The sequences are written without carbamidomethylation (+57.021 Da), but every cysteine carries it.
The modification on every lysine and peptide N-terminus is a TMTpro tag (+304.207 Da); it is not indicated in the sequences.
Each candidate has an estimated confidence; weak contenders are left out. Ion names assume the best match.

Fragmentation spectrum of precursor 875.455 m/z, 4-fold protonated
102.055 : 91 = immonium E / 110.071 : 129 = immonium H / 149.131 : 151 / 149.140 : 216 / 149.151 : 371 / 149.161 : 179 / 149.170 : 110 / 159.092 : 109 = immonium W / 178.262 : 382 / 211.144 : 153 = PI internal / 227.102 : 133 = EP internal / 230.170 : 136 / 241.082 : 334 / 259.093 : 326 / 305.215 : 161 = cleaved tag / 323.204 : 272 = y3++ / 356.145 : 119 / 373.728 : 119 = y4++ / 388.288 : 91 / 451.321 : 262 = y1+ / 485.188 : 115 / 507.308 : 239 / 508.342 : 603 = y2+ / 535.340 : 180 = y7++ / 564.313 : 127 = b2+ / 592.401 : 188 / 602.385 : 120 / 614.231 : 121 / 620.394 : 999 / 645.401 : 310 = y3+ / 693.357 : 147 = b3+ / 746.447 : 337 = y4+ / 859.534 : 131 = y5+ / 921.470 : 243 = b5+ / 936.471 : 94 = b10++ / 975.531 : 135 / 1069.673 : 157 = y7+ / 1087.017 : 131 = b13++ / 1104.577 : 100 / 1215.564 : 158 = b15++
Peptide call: CVELDCWDGKGEDQEPIITHGK - 99%
Modified residues: only the fixed ones; Matched intensity: 48%; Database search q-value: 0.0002; Species: Mus musculus; Measured neutral mass: 3497.791 Da

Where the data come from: Sample: Mus musculus. Sample details: material: heart. Protein digestion was performed with trypsin. Instrument and fragmentation method: Orbitrap Fusion Lumos, HCD.